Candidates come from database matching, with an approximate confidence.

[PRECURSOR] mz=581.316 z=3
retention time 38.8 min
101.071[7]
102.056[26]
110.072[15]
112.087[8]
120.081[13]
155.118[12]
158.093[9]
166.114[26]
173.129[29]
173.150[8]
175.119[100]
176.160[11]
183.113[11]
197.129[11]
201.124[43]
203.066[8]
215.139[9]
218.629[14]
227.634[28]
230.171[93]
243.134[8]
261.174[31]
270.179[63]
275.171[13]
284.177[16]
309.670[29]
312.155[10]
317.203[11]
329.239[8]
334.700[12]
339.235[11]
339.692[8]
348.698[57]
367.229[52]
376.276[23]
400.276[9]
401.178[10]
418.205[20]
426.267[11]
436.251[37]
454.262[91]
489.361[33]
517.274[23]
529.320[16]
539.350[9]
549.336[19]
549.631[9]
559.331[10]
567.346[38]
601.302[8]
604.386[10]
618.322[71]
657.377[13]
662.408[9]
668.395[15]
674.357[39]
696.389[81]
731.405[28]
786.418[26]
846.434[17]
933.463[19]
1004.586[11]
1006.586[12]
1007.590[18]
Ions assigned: y1 +R 175.119 | y3 +QD 418.205 | y4 +V 517.274 | y5 +T 618.322 | y6 +L 731.405 | y7 +N(deam) 846.434 | y8 +S 933.463 | b1 +(tmt)-H 367.229 | b2 +S 454.262 | b2++ 227.634 | b3 +L 567.346 | b3++ 284.177 | b4 +E 696.389 | b4++ 348.698 | y1-NH3 158.093 | y3-NH3 401.178 | b2-H2O 436.251 | b2-H2O++ 218.629 | b3-H2O 549.336 | b3-H2O++ 275.171 | b4-H2O++ 339.692 | a1 339.235 | a2 426.267 | a3 539.350 | a4 668.395 | internal SL-CO 173.129 | internal SL-H2O 183.113 | internal LT-H2O 197.129 | internal SL 201.124 | internal SN(deam) 203.066 | internal LT 215.139 | internal LE 243.134 | imm. Q 101.071 | imm. E 102.056 | imm. H 110.072 | imm. R-NH3 112.087 | whole tag 230.171
Hits: {"(tmt)-HSLELSN(deam)LTVQDR": "99%"}
Modifications: a TMT 6/10/11-plex tag on the N-terminus and deamidation on N7
Intensity explained: 69%
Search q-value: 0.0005
Protein match: Titin (Ttn, A2ASS6)
Residues: 4494-4506
Organism: Mus musculus
Precursor neutral mass: 1740.926 Da
Order taken from the database: Q11-D12

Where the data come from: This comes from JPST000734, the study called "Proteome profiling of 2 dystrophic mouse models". Source species: Mus musculus. The proteins underwent trypsin digestion. Measured on Q Exactive (HCD).